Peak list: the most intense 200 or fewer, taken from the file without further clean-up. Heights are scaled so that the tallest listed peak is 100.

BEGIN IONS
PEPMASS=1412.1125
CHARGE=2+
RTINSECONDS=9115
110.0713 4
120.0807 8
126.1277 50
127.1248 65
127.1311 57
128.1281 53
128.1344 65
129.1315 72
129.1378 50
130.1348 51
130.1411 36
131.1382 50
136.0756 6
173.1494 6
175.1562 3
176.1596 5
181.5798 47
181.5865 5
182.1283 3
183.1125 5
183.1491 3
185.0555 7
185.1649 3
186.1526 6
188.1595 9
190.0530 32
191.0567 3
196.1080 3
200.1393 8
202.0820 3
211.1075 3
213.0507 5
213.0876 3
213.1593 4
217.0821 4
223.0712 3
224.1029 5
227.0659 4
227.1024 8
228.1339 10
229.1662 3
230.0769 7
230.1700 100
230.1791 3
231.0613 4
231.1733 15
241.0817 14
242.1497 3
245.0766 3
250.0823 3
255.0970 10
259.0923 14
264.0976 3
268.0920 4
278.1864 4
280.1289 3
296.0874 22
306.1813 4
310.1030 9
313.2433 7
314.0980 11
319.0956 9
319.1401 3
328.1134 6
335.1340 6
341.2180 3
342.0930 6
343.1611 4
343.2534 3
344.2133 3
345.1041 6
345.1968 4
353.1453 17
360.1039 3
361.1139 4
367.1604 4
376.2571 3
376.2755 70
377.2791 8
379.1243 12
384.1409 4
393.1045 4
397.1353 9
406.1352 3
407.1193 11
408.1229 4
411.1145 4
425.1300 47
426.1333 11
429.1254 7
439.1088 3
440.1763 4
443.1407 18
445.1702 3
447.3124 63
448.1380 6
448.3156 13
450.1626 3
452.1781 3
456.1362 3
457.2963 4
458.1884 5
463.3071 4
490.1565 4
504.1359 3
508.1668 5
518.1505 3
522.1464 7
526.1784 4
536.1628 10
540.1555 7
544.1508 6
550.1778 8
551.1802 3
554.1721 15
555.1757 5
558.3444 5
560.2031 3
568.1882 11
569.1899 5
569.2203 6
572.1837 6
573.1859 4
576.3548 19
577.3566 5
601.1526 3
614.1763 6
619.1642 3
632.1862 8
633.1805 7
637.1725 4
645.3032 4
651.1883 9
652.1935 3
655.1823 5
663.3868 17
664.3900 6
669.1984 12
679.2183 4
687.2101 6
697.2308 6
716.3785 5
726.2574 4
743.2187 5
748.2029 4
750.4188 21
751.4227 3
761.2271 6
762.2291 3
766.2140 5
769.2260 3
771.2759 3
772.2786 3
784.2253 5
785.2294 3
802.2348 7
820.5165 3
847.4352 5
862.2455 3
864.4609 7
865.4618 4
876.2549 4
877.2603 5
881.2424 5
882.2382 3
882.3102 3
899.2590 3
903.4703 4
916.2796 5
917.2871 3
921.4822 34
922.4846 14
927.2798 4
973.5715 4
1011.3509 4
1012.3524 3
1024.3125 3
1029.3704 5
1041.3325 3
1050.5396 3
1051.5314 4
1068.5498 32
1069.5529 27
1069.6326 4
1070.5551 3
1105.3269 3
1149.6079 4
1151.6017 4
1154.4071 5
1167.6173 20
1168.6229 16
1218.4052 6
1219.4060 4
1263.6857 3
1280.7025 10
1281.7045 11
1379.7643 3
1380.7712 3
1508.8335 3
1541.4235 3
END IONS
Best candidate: [+42.0106]-M[+15.9949]EES[+79.9663]DEDDNIQVIVFGNSSEAK[+229.1629] (99%)
Modifications: acetylation on the N-terminus, oxidation on M1, phosphorylation on S4 and a TMT 6/10/11-plex tag on K22
Precursor error: +2.1 ppm
Explained intensity: 61%
Bonds covered: 14 of 21
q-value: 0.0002
Organism: Plasmodium falciparum
Residues whose order the peaks leave open: S4-Q11
Peak identities: 120.08 (F immonium), 126.13 (reporter), 127.12 (reporter), 127.13 (reporter), 128.13 (reporter), 128.13 (reporter), 129.13 (reporter), 129.14 (reporter), 130.13 (reporter), 130.14 (reporter), 131.14 (reporter), 190.05 (b1), 191.06 (b1 iso1), 230.17 (intact tag), 231.17 (intact tag iso1), 255.10 (b2-CH4SO), 319.10 (b2), 319.14 (internal FGN), 341.22 (internal IQV), 342.09 (internal DED-H2O), 343.16 (internal DNI), 345.10 (internal DDN), 360.10 (internal DED), 376.28 (y1), 377.28 (y1 iso1), 384.14 (b3-CH4SO), 447.31 (y2), 448.14 (b3), 448.32 (y2 iso1), 458.19 (internal DDNI), 558.34 (y3-H2O), 576.35 (y3), 577.36 (y3 iso1), 632.19 (b5-H3PO4), 663.39 (y4), 664.39 (y4 iso1), 750.42 (y5), 751.42 (y5 iso1), 761.23 (b6-H3PO4), 762.23 (b6-H3PO4 iso1), 847.44 (y6-NH3), 864.46 (y6), 865.46 (y6 iso1), 876.25 (b7-H3PO4), 877.26 (b7-H3PO4 iso1), 903.47 (y7-H2O), 921.48 (y7), 922.48 (y7 iso1), 1050.54 (y8-H2O), 1051.53 (y8-NH3), 1068.55 (y8), 1069.55 (y8 iso1), 1070.56 (y8 iso2), 1105.33 (b9-H3PO4), 1149.61 (y9-H2O), 1167.62 (y9), 1168.62 (y9 iso1), 1218.41 (b10-H3PO4), 1219.41 (b10-H3PO4 iso1), 1263.69 (y10-NH3), 1280.70 (y10), 1281.70 (y10 iso1), 1379.76 (y11), 1380.77 (y11 iso1)

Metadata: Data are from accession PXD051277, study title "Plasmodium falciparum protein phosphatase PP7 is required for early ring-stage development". The material is from Plasmodium falciparum 3D7. Sample details: strain: 3D7 DiCre PP7-HA:loxP; material: schizonts (saponin-lysed parasite pellet); medium: RPMI 1640 with Albumax II in human erythrocytes; extract: SMOAC phosphopeptide enrichment, basic reversed-phase fractionation; tmt channels: vehicle (DMSO) vs rapamycin-induced PP7 disruption, 5 each; fraction: fraction 4. Protein digestion was performed with trypsin. Fragmentation was carried out by HCD, with Orbitrap Eclipse as the instrument.